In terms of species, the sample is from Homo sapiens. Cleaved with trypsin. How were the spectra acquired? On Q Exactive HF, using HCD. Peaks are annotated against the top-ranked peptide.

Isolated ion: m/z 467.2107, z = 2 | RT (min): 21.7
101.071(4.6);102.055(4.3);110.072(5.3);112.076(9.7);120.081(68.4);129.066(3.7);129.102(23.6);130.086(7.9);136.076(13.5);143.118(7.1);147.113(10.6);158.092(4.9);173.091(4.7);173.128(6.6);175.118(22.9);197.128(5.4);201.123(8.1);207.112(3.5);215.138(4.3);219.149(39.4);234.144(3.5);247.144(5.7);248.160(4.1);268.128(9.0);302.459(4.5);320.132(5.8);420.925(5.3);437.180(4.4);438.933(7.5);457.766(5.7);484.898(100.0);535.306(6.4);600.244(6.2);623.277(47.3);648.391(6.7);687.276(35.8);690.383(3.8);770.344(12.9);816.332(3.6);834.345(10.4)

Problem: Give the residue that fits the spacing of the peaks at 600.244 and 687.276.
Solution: A gap of 87.032 fits serine (S), residue mass 87.032.

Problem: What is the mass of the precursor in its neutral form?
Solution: 932.407 Da = 2 × (m/z − 1.00728).

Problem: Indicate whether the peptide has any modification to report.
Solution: Yes, as follows: oxidation on M5.

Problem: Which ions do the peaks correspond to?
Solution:
ion	m/z
y1 +R	175.118
y3 +M(+15.99)D	437.180
y4 +Y	600.244
y5 +S	687.276
y6 +F	834.345
b2 +VF	247.144
y1-NH3	158.092
y5-CH4SO	623.277
y6-CH4SO	770.344
y6-H2O	816.332
a2	219.149
immonium F	120.081
immonium Y	136.076

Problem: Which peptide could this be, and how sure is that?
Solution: VFSYM(+15.99)DR
Certainty: 99%

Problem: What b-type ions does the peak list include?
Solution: b2.